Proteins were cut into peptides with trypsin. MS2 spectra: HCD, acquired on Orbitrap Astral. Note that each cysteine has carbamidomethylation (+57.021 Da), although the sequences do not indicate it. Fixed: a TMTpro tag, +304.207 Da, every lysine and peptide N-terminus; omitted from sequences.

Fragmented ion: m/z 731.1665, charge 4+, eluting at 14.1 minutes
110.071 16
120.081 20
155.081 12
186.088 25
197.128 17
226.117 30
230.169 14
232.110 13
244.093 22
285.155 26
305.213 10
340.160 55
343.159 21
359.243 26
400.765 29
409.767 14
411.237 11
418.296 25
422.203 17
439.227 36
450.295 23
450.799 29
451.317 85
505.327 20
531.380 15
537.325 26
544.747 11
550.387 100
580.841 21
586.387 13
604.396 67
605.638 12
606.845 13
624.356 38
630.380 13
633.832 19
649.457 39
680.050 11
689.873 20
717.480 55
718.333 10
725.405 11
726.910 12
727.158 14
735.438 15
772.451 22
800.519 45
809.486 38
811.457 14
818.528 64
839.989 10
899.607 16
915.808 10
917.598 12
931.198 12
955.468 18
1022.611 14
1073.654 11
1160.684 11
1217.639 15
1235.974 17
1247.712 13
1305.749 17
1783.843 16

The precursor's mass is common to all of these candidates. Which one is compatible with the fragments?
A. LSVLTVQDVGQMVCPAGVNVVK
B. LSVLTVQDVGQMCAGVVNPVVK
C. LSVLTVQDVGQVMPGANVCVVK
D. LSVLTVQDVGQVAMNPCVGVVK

Candidate C.

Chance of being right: 0.99
Fragment ions:
internal PG	155.081
internal GQ	186.088
internal PGA	226.117
internal QD	244.093
internal VGQ	285.155
whole tag	305.213
internal PGAN	340.160
internal VQD	343.159
b1	418.296
internal PGANV	439.227
y1	451.317
b2	505.327
y2	550.387
b3-H2O	586.387
b3	604.396
y9^2	624.356
y3	649.457
y10^2	689.873
b4	717.480
parent-NH3^4	726.910
parent-NH3^4 13C	727.158
b5-H2O	800.519
y4	809.486
b5	818.528
b6	917.598
y6	1022.611
b8	1160.684
y9	1247.712